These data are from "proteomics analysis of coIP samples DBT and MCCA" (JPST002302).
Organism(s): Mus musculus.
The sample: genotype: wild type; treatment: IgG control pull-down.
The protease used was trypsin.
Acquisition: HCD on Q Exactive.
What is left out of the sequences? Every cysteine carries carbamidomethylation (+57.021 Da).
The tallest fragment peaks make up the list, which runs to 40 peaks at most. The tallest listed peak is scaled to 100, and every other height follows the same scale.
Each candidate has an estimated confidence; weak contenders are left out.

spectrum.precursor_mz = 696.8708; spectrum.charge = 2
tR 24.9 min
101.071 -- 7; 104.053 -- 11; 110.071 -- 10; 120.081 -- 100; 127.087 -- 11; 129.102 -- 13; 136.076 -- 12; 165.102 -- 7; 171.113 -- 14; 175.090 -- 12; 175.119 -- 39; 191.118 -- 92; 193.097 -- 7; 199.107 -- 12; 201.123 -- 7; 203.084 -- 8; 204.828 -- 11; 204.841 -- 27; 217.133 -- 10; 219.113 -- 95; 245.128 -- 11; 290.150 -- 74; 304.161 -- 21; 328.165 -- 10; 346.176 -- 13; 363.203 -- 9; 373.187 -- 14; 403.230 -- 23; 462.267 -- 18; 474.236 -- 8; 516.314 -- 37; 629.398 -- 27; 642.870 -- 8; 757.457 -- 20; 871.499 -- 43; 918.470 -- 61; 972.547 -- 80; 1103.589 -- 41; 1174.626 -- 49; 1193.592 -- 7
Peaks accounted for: 175.119 y1 +R, 304.161 y2 +E, 403.230 y3 +V, 516.314 y4 +L, 629.398 y5 +I, 757.457 y6 +Q, 871.499 y7 +N, 972.547 y8 +T, 1103.589 y9 +M, 1174.626 y10 +A, 219.113 b2 +AF, 290.150 b3 +A, 191.118 a2, 175.090 AM-CO internal, 203.084 AM internal, 101.071 imm. Q, 104.053 imm. M, 120.081 imm. F
Candidates, best first:
1. AFAMTNQILVER - almost certain, 99%
PTMs: none | Monoisotopic mass: 1391.7231 Da | Error: +2.8 ppm | Matched intensity: 72% | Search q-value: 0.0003 | From protein: Carbamoyl-phosphate synthase [ammonia], mitochondrial (Cps1, Q8C196) | Position in protein: 613-624 | Residues whose order the peaks leave open: A1-F2